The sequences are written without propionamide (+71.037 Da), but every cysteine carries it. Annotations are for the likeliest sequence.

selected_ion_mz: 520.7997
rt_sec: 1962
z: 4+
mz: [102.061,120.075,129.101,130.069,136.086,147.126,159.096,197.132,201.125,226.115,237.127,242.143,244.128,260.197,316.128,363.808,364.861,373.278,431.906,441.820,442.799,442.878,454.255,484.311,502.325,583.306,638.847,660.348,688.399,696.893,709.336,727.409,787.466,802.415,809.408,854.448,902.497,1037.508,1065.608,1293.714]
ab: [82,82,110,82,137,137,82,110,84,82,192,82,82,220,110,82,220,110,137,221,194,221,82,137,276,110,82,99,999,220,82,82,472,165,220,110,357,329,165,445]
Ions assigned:
b2²⁺ 129.10
y2 260.20
int. WE 316.13
y3 373.28
b11³⁺ 431.91
y4-H2O 484.31
y4 502.33
int. PVKEE 583.31
b11-NH3²⁺ 638.85
y5 688.40
b12²⁺ 696.89
y6 787.47
b14²⁺ 854.45
y7 902.50
b9 1065.61
b11 1293.71
Assignment: KKPVKEEPEIDVWELLK (0.99)
PTMs: none | Monoisotopic mass: 2079.1616 Da | Mass error: +3.9 ppm | Bonds covered: 8 of 16 | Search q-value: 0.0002

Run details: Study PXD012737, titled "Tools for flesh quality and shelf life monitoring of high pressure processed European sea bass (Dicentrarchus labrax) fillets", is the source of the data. Species of origin: Dicentrarchus labrax. Experimental condition: run type: pooled QC. Protein cleavage by trypsin. MS instrument: TripleTOF 5600.